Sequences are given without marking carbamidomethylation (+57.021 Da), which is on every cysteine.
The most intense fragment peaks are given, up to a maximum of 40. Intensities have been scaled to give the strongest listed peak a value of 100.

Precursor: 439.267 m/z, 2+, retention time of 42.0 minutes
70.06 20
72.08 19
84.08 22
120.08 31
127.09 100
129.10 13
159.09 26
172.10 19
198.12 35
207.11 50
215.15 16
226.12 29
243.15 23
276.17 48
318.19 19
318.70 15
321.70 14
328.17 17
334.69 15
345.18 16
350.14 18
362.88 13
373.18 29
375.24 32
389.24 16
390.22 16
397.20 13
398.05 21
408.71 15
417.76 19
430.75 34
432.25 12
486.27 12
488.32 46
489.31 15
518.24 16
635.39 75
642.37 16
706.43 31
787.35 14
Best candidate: K[+43.0058]AFLVTR
Reliability: high
Competing matches: [+43.0058]-KAFLVTR - very low
Calculated mass: 876.5181 Da
Explained intensity: 38%
Order not shown by the fragments: T6-R7
Peak annotations under the best match: 120.08: imm. F | 215.15: a2 | 226.12: b2-NH3 | 243.15: b2 | 276.17: y2 | 375.24: y3 | 390.22: b3 | 430.75: parent-NH3²⁺ | 488.32: y4 | 635.39: y5 | 706.43: y6

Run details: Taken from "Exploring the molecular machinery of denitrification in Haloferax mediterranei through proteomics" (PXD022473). The biological material was derived from Haloferax mediterranei ATCC 33500. Recorded for this sample: strain: R-4 (ATCC 33500); material: membrane fraction (detergent micelles); genotype: wild type; treatment: anaerobic with 50 mM nitrate (denitrifying); time: 6 days anaerobic incubation; medium: 20% salt water with 0.5% yeast extract; extract: Triton X-100 solubilised membrane proteins; method: reversed-phase peptide LC, positive ESI QTOF, Auto MS/MS. The digestion used trypsin. These are CID spectra.